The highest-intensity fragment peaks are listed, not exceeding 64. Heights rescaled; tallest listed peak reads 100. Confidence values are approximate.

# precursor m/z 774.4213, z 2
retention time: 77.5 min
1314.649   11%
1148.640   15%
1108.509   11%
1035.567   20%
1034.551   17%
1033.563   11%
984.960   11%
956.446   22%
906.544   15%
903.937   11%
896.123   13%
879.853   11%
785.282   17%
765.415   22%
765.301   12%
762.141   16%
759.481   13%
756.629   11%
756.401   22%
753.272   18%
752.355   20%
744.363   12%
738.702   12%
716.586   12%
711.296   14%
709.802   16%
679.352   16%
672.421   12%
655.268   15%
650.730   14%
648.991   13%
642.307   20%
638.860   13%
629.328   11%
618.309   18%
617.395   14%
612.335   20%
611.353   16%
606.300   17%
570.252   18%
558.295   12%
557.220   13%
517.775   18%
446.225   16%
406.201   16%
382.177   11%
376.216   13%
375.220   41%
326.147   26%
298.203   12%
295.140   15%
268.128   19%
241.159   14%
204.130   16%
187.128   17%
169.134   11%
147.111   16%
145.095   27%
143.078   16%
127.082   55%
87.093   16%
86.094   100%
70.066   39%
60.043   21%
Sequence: GPGTSIEFSLAIVEK
Estimated probability: 0.90
Elemental formula: C70H114N16O23
Calculated mass: 1546.8243 Da
Mass error: +2.4 ppm
Matched intensity: 30%
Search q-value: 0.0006
From protein: DJ-1/PfpI domain-containing protein (L484_018673, W9S9W0)
Position in protein: 362-376
Measured neutral mass: 1546.828 Da
Stretches of unproven order: G1-S5, F8-S9, L10-I12, V13-E14
Fragment assignments:
1314.649   11% (none)
1148.640   15% (y10)
1108.509   11% (none)
1035.567   20% (y9)
1034.551   17% (none)
1033.563   11% (none)
984.960   11% (none)
956.446   22% (none)
906.544   15% (y8)
903.937   11% (none)
896.123   13% (none)
879.853   11% (none)
785.282   17% (none)
765.415   22% (parent-H2O(2+))
765.301   12% (none)
762.141   16% (none)
759.481   13% (none)
756.629   11% (none)
756.401   22% (none)
753.272   18% (none)
752.355   20% (none)
744.363   12% (none)
738.702   12% (none)
716.586   12% (none)
711.296   14% (none)
709.802   16% (none)
679.352   16% (none)
672.421   12% (y6)
655.268   15% (none)
650.730   14% (none)
648.991   13% (none)
642.307   20% (b7)
638.860   13% (none)
629.328   11% (none)
618.309   18% (none)
617.395   14% (none)
612.335   20% (none)
611.353   16% (none)
606.300   17% (none)
570.252   18% (none)
558.295   12% (none)
557.220   13% (none)
517.775   18% (none)
446.225   16% (none)
406.201   16% (none)
382.177   11% (b5-H2O)
376.216   13% (none)
375.220   41% (y3)
326.147   26% (none)
298.203   12% (none)
295.140   15% (b4-H2O)
268.128   19% (none)
241.159   14% (none)
204.130   16% (none)
187.128   17% (none)
169.134   11% (none)
147.111   16% (y1)
145.095   27% (none)
143.078   16% (none)
127.082   55% (none)
87.093   16% (none)
86.094   100% (imm L/I)
70.066   39% (imm P)
60.043   21% (imm S)

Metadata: The material is from Morus alba. Conditions of this sample: material: suspension culture cells; extract: total protein, phenol extraction, tryptic digest; treatment: control (unelicited); time: 72 h. Digestion protease: trypsin. MS2 spectra: CID, acquired on 6550 iFunnel Q-TOF LC/MS.